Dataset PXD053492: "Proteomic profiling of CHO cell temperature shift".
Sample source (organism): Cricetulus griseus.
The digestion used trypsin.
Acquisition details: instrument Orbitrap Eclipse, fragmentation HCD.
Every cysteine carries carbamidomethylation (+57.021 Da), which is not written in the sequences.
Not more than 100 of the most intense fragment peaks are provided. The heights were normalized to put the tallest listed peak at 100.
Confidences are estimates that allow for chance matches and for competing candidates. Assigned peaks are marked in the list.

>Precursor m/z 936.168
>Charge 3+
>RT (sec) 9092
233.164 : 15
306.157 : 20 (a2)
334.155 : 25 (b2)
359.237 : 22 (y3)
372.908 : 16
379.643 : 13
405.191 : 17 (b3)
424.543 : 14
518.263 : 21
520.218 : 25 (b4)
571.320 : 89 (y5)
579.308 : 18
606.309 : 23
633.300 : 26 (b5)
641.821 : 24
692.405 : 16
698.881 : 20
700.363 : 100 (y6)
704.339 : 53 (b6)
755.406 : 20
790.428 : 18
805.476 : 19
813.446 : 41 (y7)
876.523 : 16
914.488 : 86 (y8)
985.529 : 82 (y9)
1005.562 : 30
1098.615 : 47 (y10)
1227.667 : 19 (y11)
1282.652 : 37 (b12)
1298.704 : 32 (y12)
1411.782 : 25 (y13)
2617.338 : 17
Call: FWADLAPEPLAALLAELATLEPDALR - 99%
Chemical formula: C131H204N30O38
Calculated mass: 2805.4953 Da
Intensity explained: 71%
Backbone bonds with an ion: 16 of 25
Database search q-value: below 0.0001
Precursor neutral mass: 2805.482 Da
Residues the ladder does not order: F1-W2, P7-A12, P22-D23, A24-R26